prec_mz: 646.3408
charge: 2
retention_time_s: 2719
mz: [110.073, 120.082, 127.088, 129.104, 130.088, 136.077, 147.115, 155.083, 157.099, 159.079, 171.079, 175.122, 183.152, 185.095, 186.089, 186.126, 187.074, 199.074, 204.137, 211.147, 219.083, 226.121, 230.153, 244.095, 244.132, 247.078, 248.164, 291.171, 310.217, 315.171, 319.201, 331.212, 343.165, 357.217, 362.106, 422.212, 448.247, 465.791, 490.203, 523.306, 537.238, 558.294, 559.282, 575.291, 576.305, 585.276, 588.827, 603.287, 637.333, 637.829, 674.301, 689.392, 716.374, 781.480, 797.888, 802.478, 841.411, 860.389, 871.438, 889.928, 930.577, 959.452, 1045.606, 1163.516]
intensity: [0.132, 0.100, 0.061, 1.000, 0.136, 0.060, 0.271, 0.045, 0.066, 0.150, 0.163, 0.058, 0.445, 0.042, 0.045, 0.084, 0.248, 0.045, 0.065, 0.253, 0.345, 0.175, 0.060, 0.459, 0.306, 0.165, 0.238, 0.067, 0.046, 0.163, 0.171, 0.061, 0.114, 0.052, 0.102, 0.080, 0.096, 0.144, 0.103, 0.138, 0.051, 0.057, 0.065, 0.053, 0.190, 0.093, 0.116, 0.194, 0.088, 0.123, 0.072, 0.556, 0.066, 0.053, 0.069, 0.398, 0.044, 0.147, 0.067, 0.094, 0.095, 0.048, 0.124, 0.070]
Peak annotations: y1 +K at 147.12, y2 +T at 248.16, y3 +A at 319.20, y4 +E at 448.25, y5 +Q at 576.31, y6 +I at 689.39, y7 +I at 802.48, y8 +K at 930.58, y8^2+ at 465.79, y9 +D at 1045.61, y9^2+ at 523.31, y10^2+ +M at 588.83, b2 +DM at 247.08, b3 +D at 362.11, b4 +K at 490.20, b5 +I at 603.29, b6 +I at 716.37, y1-H2O at 129.10, y1-NH3 at 130.09, y2-H2O at 230.15, y5-H2O at 558.29, y5-NH3 at 559.28, b5-H2O at 585.28, a2 at 219.08, a5 at 575.29, prec-H2O^2+ at 637.33, prec-NH3^2+ at 637.83, internal DK at 244.13, internal DKI at 357.22
Rank 1: DMDKIIQEATK - very strong, 99%
Modified residues: none; Formula: C54H94N14O20S; Theoretical neutral mass: 1290.6490 Da; Precursor error: +14.0 ppm; Bonds covered: 10 of 10; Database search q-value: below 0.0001; Observed mass: 1290.667 Da

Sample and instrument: Conditions of this sample: material: bacterial cells; medium: meat simulation medium; time: exponential growth phase. The protease used was trypsin. The peptide ions were fragmented by HCD; the mass spectrometer was Q Exactive HF-X.